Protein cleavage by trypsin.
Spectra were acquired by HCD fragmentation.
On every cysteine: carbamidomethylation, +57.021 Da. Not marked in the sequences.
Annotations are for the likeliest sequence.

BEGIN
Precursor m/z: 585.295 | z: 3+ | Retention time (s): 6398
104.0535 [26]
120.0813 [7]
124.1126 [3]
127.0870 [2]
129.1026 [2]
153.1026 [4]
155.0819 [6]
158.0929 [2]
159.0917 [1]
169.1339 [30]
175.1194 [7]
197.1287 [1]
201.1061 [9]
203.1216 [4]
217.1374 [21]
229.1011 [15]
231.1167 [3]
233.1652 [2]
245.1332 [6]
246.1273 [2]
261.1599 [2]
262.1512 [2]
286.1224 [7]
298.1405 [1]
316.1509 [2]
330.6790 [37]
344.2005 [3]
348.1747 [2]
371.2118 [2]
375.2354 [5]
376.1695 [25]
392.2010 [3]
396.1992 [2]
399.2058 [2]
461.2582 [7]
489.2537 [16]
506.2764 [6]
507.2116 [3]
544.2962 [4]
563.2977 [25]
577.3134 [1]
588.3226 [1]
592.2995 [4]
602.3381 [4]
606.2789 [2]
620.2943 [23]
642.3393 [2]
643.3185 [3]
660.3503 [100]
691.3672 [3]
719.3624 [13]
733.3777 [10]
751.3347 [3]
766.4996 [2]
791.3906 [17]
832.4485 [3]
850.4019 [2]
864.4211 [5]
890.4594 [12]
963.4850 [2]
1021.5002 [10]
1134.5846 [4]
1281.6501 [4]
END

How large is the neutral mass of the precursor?
M = (m/z − 1.00728) × 3 = 1752.863 Da.

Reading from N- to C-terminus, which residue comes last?
Arginine, i.e. R.

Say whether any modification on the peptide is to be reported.
Modifications to report: none.

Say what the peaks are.
175.1194: y1 +R, 262.1512: y2 +S, 375.2354: y3 +I, 506.2764: y4 +M, 563.2977: y5 +G, 660.3503: y6 +P, 330.6790: y6^2, 791.3906: y7 +M, 396.1992: y7^2, 890.4594: y8 +V, 1021.5002: y9 +M, 1134.5846: y10 +I, 1281.6501: y11 +F, 245.1332: b2 +LM, 620.2943: b5 +PMF, 733.3777: b6 +I, 864.4211: b7 +M, 963.4850: b8 +V, 158.0929: y1-17, 489.2537: y4-17, 642.3393: y6-18, 643.3185: y6-17, 217.1374: a2, 592.2995: a5, 127.0870: int. PG-28, 155.0819: int. PG, 201.1061: int. MP-28, 203.1216: int. MV-28, 229.1011: int. MP, 231.1167: int. MV, 233.1652: int. FI-28, 261.1599: int. FI, 286.1224: int. MPG, 344.2005: int. IMV, 376.1695: int. PMF, 392.2010: int. MFI, 399.2058: int. PGMI, 507.2116: int. MPMF, 719.3624: int. PMFIMV, 104.0535: M immonium, 120.0813: F immonium

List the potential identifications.
LMPMFIMVMPGMISR (very high, 99%)

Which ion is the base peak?
The annotation at m/z 660.3503 is y6, which stands for the last 6 residues (PGMISR), charge 1+.